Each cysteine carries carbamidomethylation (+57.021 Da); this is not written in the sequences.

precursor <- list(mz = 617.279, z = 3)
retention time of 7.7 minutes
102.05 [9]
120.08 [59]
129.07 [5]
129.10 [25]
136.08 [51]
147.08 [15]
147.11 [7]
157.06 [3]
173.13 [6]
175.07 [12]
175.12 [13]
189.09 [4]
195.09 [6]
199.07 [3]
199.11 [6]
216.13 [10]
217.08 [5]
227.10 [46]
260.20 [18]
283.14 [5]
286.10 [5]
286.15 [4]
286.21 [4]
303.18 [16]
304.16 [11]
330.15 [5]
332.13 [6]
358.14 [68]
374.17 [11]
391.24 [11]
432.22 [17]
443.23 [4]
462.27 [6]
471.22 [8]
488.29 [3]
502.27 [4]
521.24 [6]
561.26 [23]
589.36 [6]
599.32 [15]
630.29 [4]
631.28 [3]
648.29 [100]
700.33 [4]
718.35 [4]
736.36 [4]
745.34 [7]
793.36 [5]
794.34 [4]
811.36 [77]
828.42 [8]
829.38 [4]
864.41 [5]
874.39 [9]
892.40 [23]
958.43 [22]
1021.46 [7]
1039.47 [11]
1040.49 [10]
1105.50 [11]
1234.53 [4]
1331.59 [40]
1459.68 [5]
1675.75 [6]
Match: SSESKPEFFYSEEQR
Confidence in the match: secure, 99%
Modifications: none; Formula: C81H116N20O30; Theoretical neutral mass: 1848.8166 Da; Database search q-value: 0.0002
Assignments:
102.05: immonium E
120.08: immonium F
136.08: immonium Y
147.08: a2
157.06: b2-H2O
175.07: b2
175.12: y1
189.09: internal SE-CO
199.07: internal SE-H2O
199.11: internal PE-CO
216.13: internal SK
217.08: internal SE
227.10: internal PE
286.10: b3-H2O
286.15: y2-NH3
303.18: y2
374.17: internal PEF
432.22: y3
502.27: internal KPEF
521.24: internal PEFF
561.26: y4
630.29: y5-H2O
648.29: y5
745.34: b7
811.36: y6
829.38: y13-H2O²⁺
864.41: a8
874.39: b8-H2O
892.40: b8
958.43: y7
1021.46: b9-H2O
1039.47: b9
1105.50: y8
1234.53: y9
1331.59: y10
1459.68: y11
1675.75: y13

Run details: The sample was digested using trypsin. Analysis was carried out on Orbitrap Fusion Lumos.